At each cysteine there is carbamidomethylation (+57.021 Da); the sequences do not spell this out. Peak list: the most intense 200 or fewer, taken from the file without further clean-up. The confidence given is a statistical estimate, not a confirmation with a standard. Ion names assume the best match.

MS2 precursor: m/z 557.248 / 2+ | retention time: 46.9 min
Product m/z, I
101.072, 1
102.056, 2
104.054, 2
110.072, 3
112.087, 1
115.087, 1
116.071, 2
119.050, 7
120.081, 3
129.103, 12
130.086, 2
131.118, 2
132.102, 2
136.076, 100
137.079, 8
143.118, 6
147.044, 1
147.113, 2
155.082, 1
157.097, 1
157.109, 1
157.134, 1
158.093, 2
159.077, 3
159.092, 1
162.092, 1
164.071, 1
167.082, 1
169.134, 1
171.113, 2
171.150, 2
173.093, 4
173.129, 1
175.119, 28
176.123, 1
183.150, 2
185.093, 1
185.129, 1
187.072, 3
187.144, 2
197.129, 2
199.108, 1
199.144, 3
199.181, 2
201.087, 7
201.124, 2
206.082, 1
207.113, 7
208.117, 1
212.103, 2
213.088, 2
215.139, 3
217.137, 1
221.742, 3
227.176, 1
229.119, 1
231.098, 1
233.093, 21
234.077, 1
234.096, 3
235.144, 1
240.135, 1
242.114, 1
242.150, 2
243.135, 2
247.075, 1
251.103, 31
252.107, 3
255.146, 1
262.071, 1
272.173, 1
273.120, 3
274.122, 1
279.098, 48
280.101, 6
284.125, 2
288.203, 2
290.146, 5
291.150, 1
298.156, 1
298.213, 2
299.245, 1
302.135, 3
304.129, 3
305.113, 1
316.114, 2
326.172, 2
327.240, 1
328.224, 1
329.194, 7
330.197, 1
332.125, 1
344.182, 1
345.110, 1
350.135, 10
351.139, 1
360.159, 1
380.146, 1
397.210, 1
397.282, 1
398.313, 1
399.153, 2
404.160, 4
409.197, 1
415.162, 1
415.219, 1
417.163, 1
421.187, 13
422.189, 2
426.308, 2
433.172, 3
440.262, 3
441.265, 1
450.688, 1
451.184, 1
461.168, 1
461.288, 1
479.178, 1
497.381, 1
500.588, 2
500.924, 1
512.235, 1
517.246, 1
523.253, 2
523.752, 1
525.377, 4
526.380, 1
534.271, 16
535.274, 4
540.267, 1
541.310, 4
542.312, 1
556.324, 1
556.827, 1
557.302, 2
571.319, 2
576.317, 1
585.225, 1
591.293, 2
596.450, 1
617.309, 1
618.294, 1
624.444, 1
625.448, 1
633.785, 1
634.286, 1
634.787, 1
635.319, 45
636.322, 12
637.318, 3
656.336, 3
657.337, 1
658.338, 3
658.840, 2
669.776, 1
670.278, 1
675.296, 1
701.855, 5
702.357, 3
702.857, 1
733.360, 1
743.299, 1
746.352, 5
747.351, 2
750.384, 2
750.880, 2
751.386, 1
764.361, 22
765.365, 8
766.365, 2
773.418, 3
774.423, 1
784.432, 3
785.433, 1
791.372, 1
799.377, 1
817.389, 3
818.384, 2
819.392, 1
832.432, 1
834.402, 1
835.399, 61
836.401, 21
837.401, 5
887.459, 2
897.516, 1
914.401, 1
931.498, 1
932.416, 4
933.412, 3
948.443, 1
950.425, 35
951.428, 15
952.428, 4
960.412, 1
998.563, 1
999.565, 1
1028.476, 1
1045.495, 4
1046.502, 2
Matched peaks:
175.119	y1 +R
290.146	y2 +D
421.187	y3 +M
534.271	y4 +L
635.319	y5 +T
764.361	y6 +E
835.399	y7 +A
950.425	y8 +D
279.098	b2 +YD
350.135	b3 +A
479.178	b4 +E
157.109	y1-H2O
158.093	y1-NH3
273.120	y2-NH3
404.160	y3-NH3
517.246	y4-NH3
617.309	y5-H2O
618.294	y5-NH3
746.352	y6-H2O
817.389	y7-H2O
409.197	y7-H2O++
932.416	y8-H2O
332.125	b3-H2O
461.168	b4-H2O
675.296	b6-H2O
251.103	a2
451.184	a4
159.077	int DA-CO
173.093	int AE-CO
187.072	int DA
187.144	int TL-CO
197.129	int TL-H2O
201.087	int AE
213.088	int ET-H2O
215.139	int TL
231.098	int ET
247.075	int MD
284.125	int AET-H2O
302.135	int AET
316.114	int DAE
326.172	int ETL-H2O
344.182	int ETL
360.159	int LMD
415.219	int AETL
417.163	int DAET
102.056	imm E
104.054	imm M
112.087	imm R-NH3
136.076	imm Y
137.079	imm Y M+1
176.123	y1 M+1
252.107	a2 M+1
274.122	y2-NH3 M+1
280.101	b2 M+1
291.150	y2 M+1
351.139	b3 M+1
422.189	y3 M+1
535.274	y4 M+1
636.322	y5 M+1
747.351	y6-H2O M+1
765.365	y6 M+1
766.365	y6 M+2
836.401	y7 M+1
837.401	y7 M+2
933.412	y8-H2O M+1
951.428	y8 M+1
952.428	y8 M+2
Plausible peptides:
1) YDAETLMDR (confidence 99%)
Formula: C46H72N12O18S | Calculated mass: 1112.4808 Da | Explained intensity: 71% | Bond coverage: 8 of 8 | From protein: Protein cereblon (CRBN, Q96SW2) | Residues: 248-256 | Observed mass: 1112.481 Da | Stretches of unproven order: none

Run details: The material is from Homo sapiens. Sample conditions: material: bladder tissue; method: LC-MS/MS, Q Exactive HF. Fragmented by HCD.